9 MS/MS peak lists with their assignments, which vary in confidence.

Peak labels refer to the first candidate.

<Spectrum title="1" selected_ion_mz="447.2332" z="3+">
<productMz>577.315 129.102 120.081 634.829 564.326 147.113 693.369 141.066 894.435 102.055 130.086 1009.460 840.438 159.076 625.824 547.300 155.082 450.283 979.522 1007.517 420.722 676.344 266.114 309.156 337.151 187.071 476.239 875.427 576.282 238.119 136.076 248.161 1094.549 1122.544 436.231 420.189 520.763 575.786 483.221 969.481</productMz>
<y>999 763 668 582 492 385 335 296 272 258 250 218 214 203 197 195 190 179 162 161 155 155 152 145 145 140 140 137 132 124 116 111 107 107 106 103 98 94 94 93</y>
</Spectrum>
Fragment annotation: none made
Candidate sequences: no reliable match
Observed mass: 1338.678 Da

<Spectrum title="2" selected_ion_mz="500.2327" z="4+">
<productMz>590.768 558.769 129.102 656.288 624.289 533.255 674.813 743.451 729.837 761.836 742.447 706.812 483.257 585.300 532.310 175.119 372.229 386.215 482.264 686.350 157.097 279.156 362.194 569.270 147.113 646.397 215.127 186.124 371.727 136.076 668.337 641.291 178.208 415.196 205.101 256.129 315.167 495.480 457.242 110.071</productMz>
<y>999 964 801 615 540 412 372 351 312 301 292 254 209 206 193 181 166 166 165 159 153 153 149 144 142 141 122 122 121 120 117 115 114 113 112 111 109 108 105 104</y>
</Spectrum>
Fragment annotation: none made
Candidate sequences: unidentified
Observed mass: 1996.902 Da

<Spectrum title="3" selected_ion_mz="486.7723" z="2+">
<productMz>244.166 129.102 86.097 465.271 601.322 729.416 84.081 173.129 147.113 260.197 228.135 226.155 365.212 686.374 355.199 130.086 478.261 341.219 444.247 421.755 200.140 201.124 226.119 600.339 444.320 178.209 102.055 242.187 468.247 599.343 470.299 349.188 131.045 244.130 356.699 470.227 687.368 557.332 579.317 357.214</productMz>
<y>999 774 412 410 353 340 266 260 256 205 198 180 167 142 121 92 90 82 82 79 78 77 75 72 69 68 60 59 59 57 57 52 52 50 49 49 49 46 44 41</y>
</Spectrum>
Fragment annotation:
- 147.113: y1 +K
- 244.166: y2 +P
- 601.322: y5 +DIE
- 729.416: y6 +K
- 365.212: y6²⁺
- 421.755: y7²⁺ +L
- 599.343: b5
- 129.102: y1-H2O
- 130.086: y1-NH3
- 226.155: y2-H2O
- 355.199: y3-H2O
- 356.699: y6-NH3²⁺
- 468.247: b4-H2O
- 102.055: a1
- 242.187: internal-LK
- 244.130: internal-KD
- 357.214: internal-LKD
- 470.299: internal-LKDI
- 84.081: Imm-K-NH3
- 86.097: Imm-L/I
- 600.339: b5+i
Candidate sequences:
1. [Acetyl]-SLKDIEPK at M+1 [90%]
Modified residues: acetylation on the N-terminus
Share of listed intensity explained: 68%
Observed mass: 971.530 Da (M+1 peak)

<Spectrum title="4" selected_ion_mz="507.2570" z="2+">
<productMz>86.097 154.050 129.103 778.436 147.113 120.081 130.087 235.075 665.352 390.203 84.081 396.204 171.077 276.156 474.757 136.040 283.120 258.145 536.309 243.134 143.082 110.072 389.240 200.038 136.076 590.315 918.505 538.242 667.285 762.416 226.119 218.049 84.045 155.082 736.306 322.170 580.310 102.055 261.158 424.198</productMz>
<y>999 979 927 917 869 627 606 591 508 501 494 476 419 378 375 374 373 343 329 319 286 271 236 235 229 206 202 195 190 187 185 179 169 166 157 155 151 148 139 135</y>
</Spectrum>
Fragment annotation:
- 147.113: y1 +K
- 276.156: y2 +E
- 389.240: y3 +I
- 536.309: y4 +F
- 665.352: y5 +E
- 778.436: y6 +I
- 235.075: b2 +SM[Oxidation]
- 129.103: y1-H2O
- 130.087: y1-NH3
- 258.145: y2-H2O
- 171.077: b2-CH4SO
- 474.757: parent-CH4SO²⁺
- 243.134: internal-IE
- 261.158: internal-FI
- 390.203: internal-IEF
- 84.045: Imm-E-H2O
- 84.081: Imm-K-NH3
- 86.097: Imm-L/I
- 102.055: Imm-E
- 120.081: Imm-F
Candidate sequences:
1. SM[Oxidation]IEFIEK at M+1 [99%]
Modified residues: oxidation on M2
Share of listed intensity explained: 65%
Observed mass: 1012.499 Da (M+1 peak)

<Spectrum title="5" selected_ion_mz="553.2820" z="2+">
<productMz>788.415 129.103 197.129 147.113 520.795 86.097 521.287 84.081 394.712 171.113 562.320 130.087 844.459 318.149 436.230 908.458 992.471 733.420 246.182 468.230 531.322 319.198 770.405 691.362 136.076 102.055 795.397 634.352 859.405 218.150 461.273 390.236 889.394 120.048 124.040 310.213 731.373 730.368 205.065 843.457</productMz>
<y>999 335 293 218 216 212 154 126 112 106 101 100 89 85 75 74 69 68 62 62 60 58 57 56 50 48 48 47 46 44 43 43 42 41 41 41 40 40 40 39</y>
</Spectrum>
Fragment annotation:
- 147.113: y1 +K
- 218.150: y2 +A
- 319.198: y3 +T
- 390.236: y4 +A
- 461.273: y5 +A
- 562.320: y6 +T
- 691.362: y7 +E
- 788.415: y8 +P
- 394.712: y8²⁺
- 468.230: y9²⁺ +M[Oxidation]
- 992.471: y10 +G
- 171.113: b2 +LG
- 318.149: b3 +M[Oxidation]
- 129.103: y1-H2O
- 130.087: y1-NH3
- 770.405: y8-H2O
- 436.230: y9-CH4SO²⁺
- 521.287: parent-CH4SO²⁺
- 205.065: internal-GM[Oxidation]
- 84.081: Imm-K-NH3
- 86.097: Imm-L/I
- 102.055: Imm-E
Candidate sequences:
1. LGM[Oxidation]PETAATAK [99%]
Modified residues: oxidation on M3
Share of listed intensity explained: 70%
Observed mass: 1104.549 Da

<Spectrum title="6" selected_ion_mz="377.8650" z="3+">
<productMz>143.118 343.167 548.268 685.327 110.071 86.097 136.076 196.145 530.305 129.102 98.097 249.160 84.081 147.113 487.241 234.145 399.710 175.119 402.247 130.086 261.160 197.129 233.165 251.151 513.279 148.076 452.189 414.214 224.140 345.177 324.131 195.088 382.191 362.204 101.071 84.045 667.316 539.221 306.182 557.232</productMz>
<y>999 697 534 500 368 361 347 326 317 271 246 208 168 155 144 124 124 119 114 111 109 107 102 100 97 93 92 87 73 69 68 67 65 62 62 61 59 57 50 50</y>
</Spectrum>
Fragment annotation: none made
Candidate sequences: not identified
Observed mass: 1130.573 Da

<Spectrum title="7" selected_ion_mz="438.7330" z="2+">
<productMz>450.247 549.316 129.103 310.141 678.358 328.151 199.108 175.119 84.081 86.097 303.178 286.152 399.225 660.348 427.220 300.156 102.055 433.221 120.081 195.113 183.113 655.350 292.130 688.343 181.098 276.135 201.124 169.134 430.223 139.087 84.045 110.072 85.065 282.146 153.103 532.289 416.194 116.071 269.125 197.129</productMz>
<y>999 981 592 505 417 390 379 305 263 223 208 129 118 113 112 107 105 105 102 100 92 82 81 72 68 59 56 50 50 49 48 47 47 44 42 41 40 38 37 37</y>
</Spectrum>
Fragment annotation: none made
Candidate sequences: not identified
Observed mass: 875.451 Da

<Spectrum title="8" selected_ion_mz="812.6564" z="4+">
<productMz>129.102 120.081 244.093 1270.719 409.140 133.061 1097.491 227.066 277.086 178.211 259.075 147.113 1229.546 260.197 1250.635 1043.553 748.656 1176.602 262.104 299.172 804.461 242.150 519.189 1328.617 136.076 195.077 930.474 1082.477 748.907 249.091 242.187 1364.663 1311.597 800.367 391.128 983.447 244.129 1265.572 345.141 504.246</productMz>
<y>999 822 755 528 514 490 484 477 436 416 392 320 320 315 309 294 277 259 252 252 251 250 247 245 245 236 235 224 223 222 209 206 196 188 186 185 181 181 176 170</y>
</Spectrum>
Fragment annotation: none made
Candidate sequences: no reliable match
Observed mass: 3246.596 Da

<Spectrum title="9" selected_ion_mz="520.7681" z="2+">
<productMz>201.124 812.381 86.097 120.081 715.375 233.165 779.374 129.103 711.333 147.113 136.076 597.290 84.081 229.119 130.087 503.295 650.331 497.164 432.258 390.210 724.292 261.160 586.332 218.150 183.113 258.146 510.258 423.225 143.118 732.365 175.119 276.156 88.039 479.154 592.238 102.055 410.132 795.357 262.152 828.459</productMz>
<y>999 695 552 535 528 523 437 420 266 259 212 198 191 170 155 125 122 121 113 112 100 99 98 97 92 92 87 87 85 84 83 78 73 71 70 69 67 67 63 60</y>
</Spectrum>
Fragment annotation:
- 175.119: y1 +R
- 262.152: y2 +S
- 503.295: y4 +IQ
- 779.374: y6 +EM[Oxidation]
- 261.160: b2 +FI
- 586.332: y5-CH4SO
- 715.375: y6-CH4SO
- 828.459: y7-CH4SO
- 233.165: a2
- 86.097: Imm-L/I
- 102.055: Imm-E
- 120.081: Imm-F
Candidate sequences:
1. FIEM[Oxidation]IQSR at M+1 [99%]
Modified residues: oxidation on M4
Share of listed intensity explained: 38%
Observed mass: 1039.522 Da (M+1 peak)

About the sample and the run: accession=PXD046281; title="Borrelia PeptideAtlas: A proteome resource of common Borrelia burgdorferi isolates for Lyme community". Organism of origin: Borreliella burgdorferi.